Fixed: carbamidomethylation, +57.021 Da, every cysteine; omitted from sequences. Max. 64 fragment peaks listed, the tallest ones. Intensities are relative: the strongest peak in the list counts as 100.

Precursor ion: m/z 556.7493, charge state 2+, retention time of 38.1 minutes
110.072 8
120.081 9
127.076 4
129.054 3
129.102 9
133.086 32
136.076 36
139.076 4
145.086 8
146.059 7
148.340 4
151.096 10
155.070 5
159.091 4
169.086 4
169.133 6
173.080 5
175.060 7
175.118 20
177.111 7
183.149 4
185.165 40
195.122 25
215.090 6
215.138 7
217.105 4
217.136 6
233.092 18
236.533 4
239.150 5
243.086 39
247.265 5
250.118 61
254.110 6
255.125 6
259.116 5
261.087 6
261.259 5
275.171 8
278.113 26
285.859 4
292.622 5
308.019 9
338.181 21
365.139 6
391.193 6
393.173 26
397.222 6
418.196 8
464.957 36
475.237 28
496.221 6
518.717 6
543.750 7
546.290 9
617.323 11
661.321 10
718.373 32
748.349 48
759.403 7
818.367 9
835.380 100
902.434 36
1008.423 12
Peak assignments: 175.118 y1+ +R | 338.181 y2+ +Y | 475.237 y3+ +H | 661.321 y4+ +W | 748.349 y5+ +S | 835.380 y6+ +S | 418.196 y6++ | 278.113 b2+ +NY | 365.139 b3+ +S | 818.367 y6-NH3+ | 261.087 b2-NH3+ | 250.118 a2+ | 110.072 imm. H | 136.076 imm. Y | 159.091 imm. W
Best hit: NYSSWHYR
Probability correct: 0.99
Modifications: none | Theoretical neutral mass: 1111.4835 Da | Protein match: Geranylgeranyl transferase type-2 subunit alpha (RABGGTA, Q92696) | Protein positions: 177-184 | Organism: Homo sapiens | Precursor neutral mass: 1111.484 Da

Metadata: The analysed material came from Homo sapiens. The peptide ions were fragmented by HCD.